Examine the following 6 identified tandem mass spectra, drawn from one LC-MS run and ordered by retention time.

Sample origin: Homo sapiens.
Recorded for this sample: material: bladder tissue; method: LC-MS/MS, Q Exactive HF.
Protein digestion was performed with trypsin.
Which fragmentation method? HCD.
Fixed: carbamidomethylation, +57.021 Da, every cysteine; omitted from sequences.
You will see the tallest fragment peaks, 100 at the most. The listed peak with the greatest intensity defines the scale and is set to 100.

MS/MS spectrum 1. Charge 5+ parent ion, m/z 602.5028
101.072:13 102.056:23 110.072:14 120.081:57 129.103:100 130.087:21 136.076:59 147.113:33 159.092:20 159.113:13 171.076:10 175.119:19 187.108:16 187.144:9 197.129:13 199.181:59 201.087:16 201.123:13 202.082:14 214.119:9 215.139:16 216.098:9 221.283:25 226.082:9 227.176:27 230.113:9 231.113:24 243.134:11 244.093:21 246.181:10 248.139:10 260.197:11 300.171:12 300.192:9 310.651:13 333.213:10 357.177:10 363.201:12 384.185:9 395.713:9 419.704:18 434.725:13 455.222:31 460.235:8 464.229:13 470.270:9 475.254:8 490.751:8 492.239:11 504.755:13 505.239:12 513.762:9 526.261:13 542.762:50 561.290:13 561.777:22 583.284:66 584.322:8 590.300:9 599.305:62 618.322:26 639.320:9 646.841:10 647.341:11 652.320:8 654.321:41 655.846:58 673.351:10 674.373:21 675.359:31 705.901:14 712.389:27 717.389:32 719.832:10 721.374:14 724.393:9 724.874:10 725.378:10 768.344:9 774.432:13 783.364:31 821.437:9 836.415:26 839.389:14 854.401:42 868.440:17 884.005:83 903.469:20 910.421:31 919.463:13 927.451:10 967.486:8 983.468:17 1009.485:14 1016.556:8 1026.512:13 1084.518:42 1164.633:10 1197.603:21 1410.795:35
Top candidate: QFAGPHFAAVNSNNEIIITDFHNHSVK picked at isotope +1
Conf.: 0.90
Mods: none | Species: Homo sapiens | Observed mass: 3007.478 Da (M+1 peak)
Interpreted peaks: 129.103 is y1-H2O, 599.305 is y10++, 199.181 is int(II-CO), 655.846 is y11++, 120.081 is immonium F, 542.762 is y9++, 1084.518 is y9, 147.113 is y1, 455.222 is b9-H2O++, 910.421 is b9-NH3, 712.389 is y12++, 227.176 is int(II), 836.415 is y22+++, 102.056 is immonium E, 561.777 is b11-H2O++, 1197.603 is y10, 130.087 is y1-NH3, 244.093 is int(NE), 419.704 is b8-H2O++, 868.440 is y7, 983.468 is y8, 215.139 is int(IT), 1009.485 is b10-NH3, 721.374 is y6, 202.082 is int(NS), 839.389 is b8-NH3, 110.072 is immonium H, 101.072 is a1, 310.651 is b6-H2O++, 434.725 is y7++, 504.755 is b10-H2O++, 197.129 is int(IT-H2O), 1026.512 is b10, 464.229 is b9++, 243.134 is int(EI), 492.239 is y8++, 647.341 is y11-H2O++ 13C, 357.177 is int(NEI), 646.841 is y11-H2O++, 248.139 is a2, 333.213 is y3, 927.451 is b9, 719.832 is b14-NH3++, 246.181 is y2, 768.344 is b7-NH3, 513.762 is b10++, 226.082 is int(NE-H2O), 214.119 is int(VN), 470.270 is y4, 187.144 is int(IT-CO), 216.098 is int(NE-CO), 590.300 is y10-H2O++, 384.185 is b7-H2O++
Likely also present: SVLWVSADGLR/2 at m/z 601.83, with 175.119 is y1, 187.108 is b2, 300.192 is b3, 618.322 is y6, 717.389 is y7, 903.469 is y8, 1016.556 is y9

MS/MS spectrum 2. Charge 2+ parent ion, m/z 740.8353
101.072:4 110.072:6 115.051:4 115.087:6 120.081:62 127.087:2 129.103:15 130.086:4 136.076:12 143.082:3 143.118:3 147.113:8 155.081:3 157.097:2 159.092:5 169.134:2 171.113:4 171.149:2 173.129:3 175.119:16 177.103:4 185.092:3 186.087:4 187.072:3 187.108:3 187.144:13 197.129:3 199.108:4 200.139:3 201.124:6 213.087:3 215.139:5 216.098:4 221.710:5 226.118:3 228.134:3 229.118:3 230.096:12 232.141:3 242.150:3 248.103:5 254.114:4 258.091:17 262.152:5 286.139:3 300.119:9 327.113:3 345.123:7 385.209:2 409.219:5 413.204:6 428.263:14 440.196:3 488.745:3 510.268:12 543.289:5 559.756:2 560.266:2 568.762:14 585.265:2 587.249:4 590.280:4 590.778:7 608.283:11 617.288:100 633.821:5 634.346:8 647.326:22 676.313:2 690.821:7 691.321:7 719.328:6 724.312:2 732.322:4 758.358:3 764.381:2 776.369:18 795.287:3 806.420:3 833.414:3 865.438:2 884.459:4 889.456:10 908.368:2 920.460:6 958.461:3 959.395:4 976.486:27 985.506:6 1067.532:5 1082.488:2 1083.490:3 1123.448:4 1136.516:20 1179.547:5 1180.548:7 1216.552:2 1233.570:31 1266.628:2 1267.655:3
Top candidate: [Carbamyl]-GFPCSLEHTFSR
Conf.: 0.99
Mods: carbamylation on the N-terminus | Species: Homo sapiens | Observed mass: 1479.656 Da
Interpreted peaks: 617.288 is y10++, 120.081 is immonium F, 1233.570 is y10, 976.486 is y8, 647.326 is y5, 1136.516 is y9, 776.369 is y6, 258.091 is int(PC), 175.119 is y1, 568.762 is y9++, 230.096 is int(PC-CO), 510.268 is y4, 608.283 is y10-H2O++, 889.456 is y7, 691.321 is y11++ 13C, 345.123 is int(PCS), 690.821 is y11++, 110.072 is immonium H, 201.124 is int(SL), 409.219 is y3, 248.103 is b2, 262.152 is y2, 587.249 is int(PCSLE), 732.322 is precursor-NH3++, 173.129 is int(SL-CO), 327.113 is int(PCS-H2O), 488.745 is y8++, 758.358 is y6-H2O, 724.312 is int(PCSLEH), 559.756 is y9-H2O++, 1216.552 is y10-NH3

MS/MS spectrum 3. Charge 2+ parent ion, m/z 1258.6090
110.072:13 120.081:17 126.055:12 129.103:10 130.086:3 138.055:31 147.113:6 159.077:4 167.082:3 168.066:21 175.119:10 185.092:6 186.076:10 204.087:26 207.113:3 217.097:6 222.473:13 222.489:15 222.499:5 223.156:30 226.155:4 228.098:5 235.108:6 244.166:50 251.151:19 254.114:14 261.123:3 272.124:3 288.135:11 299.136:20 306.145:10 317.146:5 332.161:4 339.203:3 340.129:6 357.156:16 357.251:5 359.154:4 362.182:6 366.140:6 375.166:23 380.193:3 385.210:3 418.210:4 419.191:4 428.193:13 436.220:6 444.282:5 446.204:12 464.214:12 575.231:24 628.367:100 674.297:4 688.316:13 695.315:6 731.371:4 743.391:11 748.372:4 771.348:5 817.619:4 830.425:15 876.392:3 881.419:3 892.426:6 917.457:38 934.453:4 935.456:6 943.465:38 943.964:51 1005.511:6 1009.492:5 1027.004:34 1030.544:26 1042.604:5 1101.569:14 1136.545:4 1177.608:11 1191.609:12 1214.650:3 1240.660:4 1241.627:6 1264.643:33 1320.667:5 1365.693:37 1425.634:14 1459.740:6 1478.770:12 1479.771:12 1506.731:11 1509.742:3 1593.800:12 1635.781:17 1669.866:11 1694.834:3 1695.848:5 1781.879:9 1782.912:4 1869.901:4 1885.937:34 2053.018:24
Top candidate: FSASAPSSSTDITSFLSSDPSSLPK
Conf.: 0.99
Mods: none | Species: Homo sapiens | Observed mass: 2515.203 Da
Interpreted peaks: 628.367 is y6, 244.166 is y2, 917.457 is y9, 1365.693 is y13, 1027.004 is y20++, 1264.643 is y12, 1030.544 is y10, 2053.018 is y20, 575.231 is int(PSSSTD), 375.166 is b4-H2O, 120.081 is immonium F, 830.425 is y8, 254.114 is int(PSS-H2O), 446.204 is b5-H2O, 1593.800 is y15, 1479.771 is y14 13C, 1478.770 is y14, 464.214 is b5, 288.135 is b3-H2O, 1177.608 is y11, 743.391 is y7, 306.145 is b3, 129.103 is y1-H2O, 1781.879 is y17, 217.097 is b2-H2O, 235.108 is b2, 185.092 is int(PS), 147.113 is y1, 436.220 is a5, 357.251 is y3, 317.146 is int(SASA), 444.282 is y4, 1695.848 is y16 13C, 226.155 is y2-H2O, 359.154 is int(PSSS), 731.371 is y14-NH3++, 159.077 is int(SA), 1694.834 is y16, 272.124 is int(PSS), 385.210 is int(PSSL), 167.082 is int(PS-H2O), 130.086 is y1-NH3, 207.113 is a2

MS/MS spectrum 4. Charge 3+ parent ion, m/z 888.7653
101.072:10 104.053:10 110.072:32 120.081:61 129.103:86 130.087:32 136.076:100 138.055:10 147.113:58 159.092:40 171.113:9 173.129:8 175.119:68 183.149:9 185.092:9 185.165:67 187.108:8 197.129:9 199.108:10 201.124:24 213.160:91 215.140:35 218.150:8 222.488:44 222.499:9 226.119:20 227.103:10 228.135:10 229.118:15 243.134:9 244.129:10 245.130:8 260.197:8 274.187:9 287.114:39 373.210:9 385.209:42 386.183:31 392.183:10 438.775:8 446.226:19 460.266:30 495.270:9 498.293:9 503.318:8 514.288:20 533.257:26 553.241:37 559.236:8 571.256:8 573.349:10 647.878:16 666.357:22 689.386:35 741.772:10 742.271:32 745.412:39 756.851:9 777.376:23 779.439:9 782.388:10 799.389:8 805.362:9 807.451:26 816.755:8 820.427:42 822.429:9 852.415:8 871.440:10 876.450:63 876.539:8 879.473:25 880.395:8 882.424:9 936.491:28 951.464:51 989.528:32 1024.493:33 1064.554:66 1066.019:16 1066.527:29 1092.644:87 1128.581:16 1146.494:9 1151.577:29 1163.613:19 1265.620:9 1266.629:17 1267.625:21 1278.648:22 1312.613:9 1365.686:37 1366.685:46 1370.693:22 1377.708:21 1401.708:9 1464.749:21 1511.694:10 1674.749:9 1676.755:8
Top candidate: TTDKSPFVIYDMNSLMMGEDKIK picked at isotope +1
Conf.: 0.90
Mods: none | Species: Homo sapiens | Observed mass: 2663.274 Da (M+1 peak)
Interpreted peaks: 136.076 is immonium Y, 129.103 is y1-H2O, 1064.554 is y9, 876.450 is b8, 120.081 is immonium F, 147.113 is y1, 951.464 is y8, 820.427 is y7, 689.386 is y6, 130.087 is y1-NH3, 989.528 is b9, 1151.577 is y10, 1066.527 is y18++ 13C, 533.257 is b5, 777.376 is b7, 1267.625 is b11, 446.226 is b4, 1266.629 is y11 13C, 1066.019 is y18++, 1511.694 is y13, 104.053 is immonium M, 392.183 is int(IYD), 1674.749 is y14, 1265.620 is y11, 882.424 is precursor-H2O+++, 495.270 is b9++, 756.851 is b13++, 185.092 is b2-H2O, 503.318 is y4, 260.197 is y2

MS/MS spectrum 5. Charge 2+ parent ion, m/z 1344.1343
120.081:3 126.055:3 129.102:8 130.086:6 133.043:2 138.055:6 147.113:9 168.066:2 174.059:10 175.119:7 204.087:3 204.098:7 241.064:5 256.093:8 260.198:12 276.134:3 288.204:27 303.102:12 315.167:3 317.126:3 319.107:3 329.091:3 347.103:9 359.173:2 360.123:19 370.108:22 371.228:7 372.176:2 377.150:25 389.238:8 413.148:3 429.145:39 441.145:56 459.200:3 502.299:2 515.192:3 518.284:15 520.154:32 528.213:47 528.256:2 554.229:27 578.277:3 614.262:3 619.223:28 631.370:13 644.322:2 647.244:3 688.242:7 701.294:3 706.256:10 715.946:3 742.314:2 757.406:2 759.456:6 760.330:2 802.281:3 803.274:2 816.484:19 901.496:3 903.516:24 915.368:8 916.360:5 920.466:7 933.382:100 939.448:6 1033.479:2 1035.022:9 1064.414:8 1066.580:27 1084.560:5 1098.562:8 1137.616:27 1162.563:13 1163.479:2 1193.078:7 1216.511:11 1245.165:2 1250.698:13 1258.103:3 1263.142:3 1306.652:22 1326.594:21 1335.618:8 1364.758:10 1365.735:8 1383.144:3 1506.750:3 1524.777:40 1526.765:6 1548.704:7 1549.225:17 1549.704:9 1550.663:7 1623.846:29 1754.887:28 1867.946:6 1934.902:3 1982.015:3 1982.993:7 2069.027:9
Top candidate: [Acetyl]-MEGCVSNLMVCNLAYSGKLEELK
Conf.: 0.99
Mods: acetylation on the N-terminus | Species: Homo sapiens | Observed mass: 2686.254 Da
Interpreted peaks: 933.382 is b8, 1524.777 is y13, 520.154 is b4, 1623.846 is y14, 619.223 is b5, 1754.887 is y15, 1137.616 is y10, 1066.580 is y9, 903.516 is y8, 816.484 is y7, 360.123 is b3, 518.284 is y4, 1250.698 is y11, 631.370 is y5, 260.198 is y2, 303.102 is b2, 706.256 is b6, 174.059 is b1, 347.103 is int(EGC), 2069.027 is y18, 1035.022 is y18++, 147.113 is y1, 1064.414 is b9, 915.368 is b8-H2O, 389.238 is y3, 129.102 is y1-H2O, 1335.618 is precursor-NH3++, 688.242 is b6-H2O, 371.228 is y3-H2O, 1193.078 is y21++, 1550.663 is b13, 130.086 is y1-NH3, 759.456 is y6, 916.360 is b8-NH3, 1084.560 is y19++, 315.167 is int(SNL), 802.281 is b7-H2O, 329.091 is int(EGC-H2O), 1982.015 is y17, 459.200 is int(CNLA), 317.126 is int(GCV), 372.176 is int(LEE), 133.043 is immonium C(cam), 803.274 is b7-NH3, 359.173 is int(NLM)

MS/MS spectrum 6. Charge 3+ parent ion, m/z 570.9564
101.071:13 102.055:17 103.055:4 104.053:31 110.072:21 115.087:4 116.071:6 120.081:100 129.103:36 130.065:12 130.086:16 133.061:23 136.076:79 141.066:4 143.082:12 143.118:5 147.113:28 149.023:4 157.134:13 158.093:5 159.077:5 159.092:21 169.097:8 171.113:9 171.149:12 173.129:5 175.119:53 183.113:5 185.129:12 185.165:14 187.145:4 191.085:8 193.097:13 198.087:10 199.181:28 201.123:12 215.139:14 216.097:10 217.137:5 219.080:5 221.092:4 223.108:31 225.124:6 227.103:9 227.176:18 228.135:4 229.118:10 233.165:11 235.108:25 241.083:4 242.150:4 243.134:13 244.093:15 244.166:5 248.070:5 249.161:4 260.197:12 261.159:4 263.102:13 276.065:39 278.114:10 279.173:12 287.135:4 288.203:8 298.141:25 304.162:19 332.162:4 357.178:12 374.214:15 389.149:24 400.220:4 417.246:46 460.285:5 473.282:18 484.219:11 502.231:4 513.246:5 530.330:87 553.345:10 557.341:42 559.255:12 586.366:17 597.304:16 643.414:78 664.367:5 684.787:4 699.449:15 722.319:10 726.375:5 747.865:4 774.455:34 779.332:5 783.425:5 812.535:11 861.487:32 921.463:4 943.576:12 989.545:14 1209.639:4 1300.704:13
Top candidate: DCLIGYGASMLLLER
Conf.: 0.99
Mods: only the fixed ones | Species: Homo sapiens | Observed mass: 1709.847 Da
Interpreted peaks: 530.330 is y4, 136.076 is immonium Y, 643.414 is y5, 175.119 is y1, 417.246 is y3, 276.065 is b2, 774.455 is y6, 861.487 is y7, 104.053 is immonium M, 389.149 is b3, 304.162 is y2, 102.055 is immonium E, 989.545 is y9, 559.255 is b5, 484.219 is b4-H2O, 722.319 is b6, 198.087 is int(GAS-H2O), 278.114 is int(GYG), 216.097 is int(GAS), 248.070 is a2, 158.093 is y1-NH3, 287.135 is y2-NH3, 400.220 is y3-NH3, 1209.639 is y11, 502.231 is b4, 332.162 is int(SML)